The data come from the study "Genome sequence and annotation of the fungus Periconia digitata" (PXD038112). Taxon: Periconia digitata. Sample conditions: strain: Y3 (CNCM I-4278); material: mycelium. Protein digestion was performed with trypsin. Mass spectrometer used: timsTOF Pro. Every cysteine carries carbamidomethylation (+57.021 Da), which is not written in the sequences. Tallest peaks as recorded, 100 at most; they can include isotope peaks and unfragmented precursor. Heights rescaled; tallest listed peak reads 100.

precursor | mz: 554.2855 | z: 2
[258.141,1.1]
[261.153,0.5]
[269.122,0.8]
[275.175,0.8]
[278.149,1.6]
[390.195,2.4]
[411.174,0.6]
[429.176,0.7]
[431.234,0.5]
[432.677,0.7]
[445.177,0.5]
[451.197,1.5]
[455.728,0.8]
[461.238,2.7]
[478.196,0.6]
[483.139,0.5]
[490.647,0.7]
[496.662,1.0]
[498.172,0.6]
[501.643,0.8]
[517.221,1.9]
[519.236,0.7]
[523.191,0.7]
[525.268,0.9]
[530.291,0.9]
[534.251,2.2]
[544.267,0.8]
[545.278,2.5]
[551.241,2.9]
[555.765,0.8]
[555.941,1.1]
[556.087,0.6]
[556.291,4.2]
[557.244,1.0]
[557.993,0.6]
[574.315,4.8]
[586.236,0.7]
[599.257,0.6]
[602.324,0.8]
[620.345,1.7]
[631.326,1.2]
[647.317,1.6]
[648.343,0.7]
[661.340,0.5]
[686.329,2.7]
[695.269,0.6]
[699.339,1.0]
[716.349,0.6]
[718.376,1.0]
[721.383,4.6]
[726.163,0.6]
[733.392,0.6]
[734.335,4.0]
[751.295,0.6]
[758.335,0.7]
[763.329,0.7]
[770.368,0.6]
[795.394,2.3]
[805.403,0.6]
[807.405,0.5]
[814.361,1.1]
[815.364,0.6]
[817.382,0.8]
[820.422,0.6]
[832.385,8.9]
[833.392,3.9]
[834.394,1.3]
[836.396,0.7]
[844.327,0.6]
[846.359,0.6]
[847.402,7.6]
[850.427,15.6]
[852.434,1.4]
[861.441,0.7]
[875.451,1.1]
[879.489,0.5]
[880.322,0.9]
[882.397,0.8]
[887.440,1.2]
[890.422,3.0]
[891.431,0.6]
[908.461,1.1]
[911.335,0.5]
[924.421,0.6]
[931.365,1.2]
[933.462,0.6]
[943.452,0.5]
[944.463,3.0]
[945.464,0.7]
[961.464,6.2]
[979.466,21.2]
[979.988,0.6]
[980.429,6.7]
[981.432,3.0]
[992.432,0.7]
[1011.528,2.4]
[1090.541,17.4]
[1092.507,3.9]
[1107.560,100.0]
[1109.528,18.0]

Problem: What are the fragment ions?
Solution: y4+ at 390.195; y5+ +A at 461.238; y6+ +L at 574.315; y7+ +F at 721.383; y8+ +E at 850.427; y9+ +E at 979.466; b2+ +KE at 258.141; b4+ +EF at 534.251; b6+ +LA at 718.376; b8+ +DG at 890.422; b9+ +A at 961.464; b4-NH3+ at 517.221; b9-H2O+ at 943.452; a9+ at 933.462; precursor-H2O++ at 545.278; precursor+ at 1107.560; b8+ isotope at 891.431

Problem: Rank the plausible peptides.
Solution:
* KEEFLADGAK (confidence 99%)

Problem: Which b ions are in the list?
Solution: b2, b4, b6, b8 and b9.